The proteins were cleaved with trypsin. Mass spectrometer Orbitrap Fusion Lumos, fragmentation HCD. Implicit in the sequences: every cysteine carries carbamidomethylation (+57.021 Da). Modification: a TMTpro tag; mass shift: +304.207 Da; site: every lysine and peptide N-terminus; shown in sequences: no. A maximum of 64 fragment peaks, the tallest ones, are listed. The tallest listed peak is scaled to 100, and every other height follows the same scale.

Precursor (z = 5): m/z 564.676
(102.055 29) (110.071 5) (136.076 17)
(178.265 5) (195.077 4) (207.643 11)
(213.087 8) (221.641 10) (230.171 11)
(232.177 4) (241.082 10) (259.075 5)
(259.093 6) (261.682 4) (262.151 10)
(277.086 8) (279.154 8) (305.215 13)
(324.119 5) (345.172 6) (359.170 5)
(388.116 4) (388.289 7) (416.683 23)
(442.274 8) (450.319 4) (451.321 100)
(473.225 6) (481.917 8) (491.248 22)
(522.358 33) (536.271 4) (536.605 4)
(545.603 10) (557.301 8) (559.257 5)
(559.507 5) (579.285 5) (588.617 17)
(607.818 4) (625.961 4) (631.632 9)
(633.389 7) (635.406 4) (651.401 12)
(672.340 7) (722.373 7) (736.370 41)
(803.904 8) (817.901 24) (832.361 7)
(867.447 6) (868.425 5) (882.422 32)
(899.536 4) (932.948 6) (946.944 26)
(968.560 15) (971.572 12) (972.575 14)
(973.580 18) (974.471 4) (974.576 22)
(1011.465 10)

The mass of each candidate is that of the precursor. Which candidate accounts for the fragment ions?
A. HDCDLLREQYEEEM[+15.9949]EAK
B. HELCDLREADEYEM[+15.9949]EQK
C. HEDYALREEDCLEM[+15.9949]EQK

HDCDLLREQYEEEM[+15.9949]EAK, labeled A. The counts of b and y ions that match are 23 for A, 3 for B and 3 for C.

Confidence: confident
Ion assignments:
y1 +K: 451.321
y2 +A: 522.358
y2++: 261.682
y3 +E: 651.401
b1 +H: 442.274
b1++: 221.641
b2 +D: 557.301
b2++: 279.154
b3++ +C: 359.170
b4 +D: 832.361
b4++: 416.683
b5++ +L: 473.225
b7++ +LR: 607.818
b8++ +E: 672.340
b9++ +Q: 736.370
b9+++: 491.248
b10++ +Y: 817.901
b10+++: 545.603
b11++ +E: 882.422
b11+++: 588.617
b12++ +E: 946.944
b12+++: 631.632
b13++ +E: 1011.465
y3-H2O: 633.389
int. EE-H2O: 241.082
int. EM[+15.9949]-H2O: 259.075
int. EE: 259.093
int. EM[+15.9949]: 277.086
Imm-E: 102.055
Imm-H: 110.071
Imm-Y: 136.076
whole tag: 305.215